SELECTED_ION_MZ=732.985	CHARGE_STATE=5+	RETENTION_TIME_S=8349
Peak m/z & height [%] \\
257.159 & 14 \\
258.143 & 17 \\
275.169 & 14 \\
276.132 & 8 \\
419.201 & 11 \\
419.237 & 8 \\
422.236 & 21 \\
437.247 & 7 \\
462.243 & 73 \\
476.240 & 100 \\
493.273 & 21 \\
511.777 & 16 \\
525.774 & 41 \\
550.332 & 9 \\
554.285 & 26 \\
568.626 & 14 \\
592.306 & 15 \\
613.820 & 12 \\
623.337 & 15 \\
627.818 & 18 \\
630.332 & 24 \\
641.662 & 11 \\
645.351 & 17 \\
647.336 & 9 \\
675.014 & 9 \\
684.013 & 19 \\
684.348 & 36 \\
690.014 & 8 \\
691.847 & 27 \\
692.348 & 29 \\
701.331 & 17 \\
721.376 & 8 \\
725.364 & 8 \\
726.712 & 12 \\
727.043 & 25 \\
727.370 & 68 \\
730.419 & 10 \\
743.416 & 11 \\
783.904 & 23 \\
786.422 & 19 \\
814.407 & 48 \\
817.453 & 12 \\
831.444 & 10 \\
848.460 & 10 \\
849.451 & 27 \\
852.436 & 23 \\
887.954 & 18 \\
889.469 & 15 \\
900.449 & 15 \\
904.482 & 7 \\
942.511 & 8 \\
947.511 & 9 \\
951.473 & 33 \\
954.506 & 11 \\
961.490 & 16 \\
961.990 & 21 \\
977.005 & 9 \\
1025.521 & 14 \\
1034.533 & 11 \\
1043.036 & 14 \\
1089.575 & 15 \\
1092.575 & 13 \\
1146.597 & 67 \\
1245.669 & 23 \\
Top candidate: HVTVIGGGQMGAGIAQVAASTGHSVTLVDTNDDILKK
Probability: 0.60
Neutral mass: 3659.889 Da
Peaks accounted for:
b4-H2O: 419.237
b4: 437.247
b5: 550.332
b9-H2O: 831.444
b9: 849.451
y20-NH3++: 1034.533
y20++: 1043.036
y21++: 1092.575

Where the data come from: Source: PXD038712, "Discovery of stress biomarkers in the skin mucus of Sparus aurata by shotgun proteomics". In terms of species, the sample is from Sparus aurata. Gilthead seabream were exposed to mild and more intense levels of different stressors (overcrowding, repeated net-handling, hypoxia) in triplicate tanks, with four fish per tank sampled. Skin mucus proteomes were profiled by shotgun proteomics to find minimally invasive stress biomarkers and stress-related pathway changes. Recorded for this sample: material: skin mucus; treatment: hypoxia. Protease for the digest: trypsin. Run on Q Exactive.